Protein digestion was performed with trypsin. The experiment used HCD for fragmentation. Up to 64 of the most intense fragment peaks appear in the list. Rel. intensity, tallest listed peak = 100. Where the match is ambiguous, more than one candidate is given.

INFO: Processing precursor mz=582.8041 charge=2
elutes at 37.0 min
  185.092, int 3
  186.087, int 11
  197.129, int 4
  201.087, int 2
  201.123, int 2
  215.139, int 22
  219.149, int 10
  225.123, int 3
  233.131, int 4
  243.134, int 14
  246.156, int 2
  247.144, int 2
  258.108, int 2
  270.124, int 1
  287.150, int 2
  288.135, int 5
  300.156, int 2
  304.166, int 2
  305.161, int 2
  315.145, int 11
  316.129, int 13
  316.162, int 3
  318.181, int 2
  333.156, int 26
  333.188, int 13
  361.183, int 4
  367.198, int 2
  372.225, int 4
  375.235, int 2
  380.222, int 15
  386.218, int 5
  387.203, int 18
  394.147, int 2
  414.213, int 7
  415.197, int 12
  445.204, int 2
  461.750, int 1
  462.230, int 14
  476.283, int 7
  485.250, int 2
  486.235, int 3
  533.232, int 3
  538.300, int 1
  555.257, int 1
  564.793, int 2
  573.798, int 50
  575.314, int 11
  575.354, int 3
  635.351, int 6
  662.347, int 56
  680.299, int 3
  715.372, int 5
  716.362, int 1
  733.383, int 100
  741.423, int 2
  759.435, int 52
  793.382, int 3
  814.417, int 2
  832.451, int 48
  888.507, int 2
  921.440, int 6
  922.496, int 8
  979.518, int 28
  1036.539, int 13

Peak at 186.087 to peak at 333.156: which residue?
The distance between the peaks is 147.069, which fits the residue mass of phenylalanine (F), 147.068.

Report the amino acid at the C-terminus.
R = arginine.

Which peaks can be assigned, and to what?
y2 = 246.156; y3 = 333.188; y4 = 462.230; y5 = 575.314; y6 = 662.347; y7 = 733.383; y7++ = 367.198; y8 = 832.451; y9 = 979.518; y10 = 1036.539; b2 = 186.087; b3 = 333.156; y3-NH3 = 316.162; y4-NH3 = 445.204; y7-H2O = 715.372; y7-NH3 = 716.362; b3-H2O = 315.145; b3-NH3 = 316.129; b4-H2O = 414.213; b4-NH3 = 415.197; b5-H2O = 485.250; b5-NH3 = 486.235; b8-H2O = 814.417; a3 = 305.161; parent-H2O++ = 573.798; int SI = 201.123; int IE-CO = 215.139; int FV-CO = 219.149; int IE-H2O = 225.123; int IE = 243.134; int FV = 247.144; int GFV = 304.166; int FVA = 318.181

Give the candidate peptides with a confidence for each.
1) QGFVASIESAR 99%

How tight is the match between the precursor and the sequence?
Error in ppm: +0.1 (calculated m/z 582.8040).